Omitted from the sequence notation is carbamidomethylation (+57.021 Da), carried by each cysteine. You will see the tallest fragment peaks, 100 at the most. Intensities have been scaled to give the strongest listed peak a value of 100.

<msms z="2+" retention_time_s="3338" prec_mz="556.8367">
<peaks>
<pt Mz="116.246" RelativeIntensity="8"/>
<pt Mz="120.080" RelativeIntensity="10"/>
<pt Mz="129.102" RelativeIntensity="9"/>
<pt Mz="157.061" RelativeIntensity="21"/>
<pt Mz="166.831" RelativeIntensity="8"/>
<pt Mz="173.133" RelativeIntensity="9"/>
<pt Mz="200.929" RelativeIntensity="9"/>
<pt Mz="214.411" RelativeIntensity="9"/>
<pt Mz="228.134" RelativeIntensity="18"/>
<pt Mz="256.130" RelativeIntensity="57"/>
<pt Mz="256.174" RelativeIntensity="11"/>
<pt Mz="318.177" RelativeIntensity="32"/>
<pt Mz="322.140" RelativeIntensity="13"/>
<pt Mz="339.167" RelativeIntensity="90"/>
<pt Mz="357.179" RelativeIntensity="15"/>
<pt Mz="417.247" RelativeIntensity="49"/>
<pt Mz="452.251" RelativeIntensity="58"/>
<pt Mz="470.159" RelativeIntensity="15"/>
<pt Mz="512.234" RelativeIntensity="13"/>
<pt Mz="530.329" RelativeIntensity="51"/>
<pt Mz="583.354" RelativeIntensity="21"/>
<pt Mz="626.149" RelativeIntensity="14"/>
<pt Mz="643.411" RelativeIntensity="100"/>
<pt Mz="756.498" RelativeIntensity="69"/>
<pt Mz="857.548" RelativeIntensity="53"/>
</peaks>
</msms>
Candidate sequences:
- [Acetyl]-NVTLILVGNK (0.99)
PTMs: acetylation on the N-terminus | Monoisotopic mass: 1111.6601 Da | Precursor error: -1.1 ppm | Protein's organism: Homo sapiens | Neutral mass: 1111.659 Da | Order not fixed by the main ion series: G8-K10
Labelled peaks: 318.177: y_3; 417.247: y_4; 530.329: y_5; 643.411: y_6; 756.498: y_7; 857.548: y_8; 157.061: b_1; 256.130: b_2; 357.179: b_3; 129.102: y_1-H2O; 339.167: b_3-H2O; 452.251: b_4-H2O; 228.134: a_2

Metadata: The origin of the sample is Homo sapiens. Peptides were generated by digestion with trypsin. Which fragmentation method? HCD.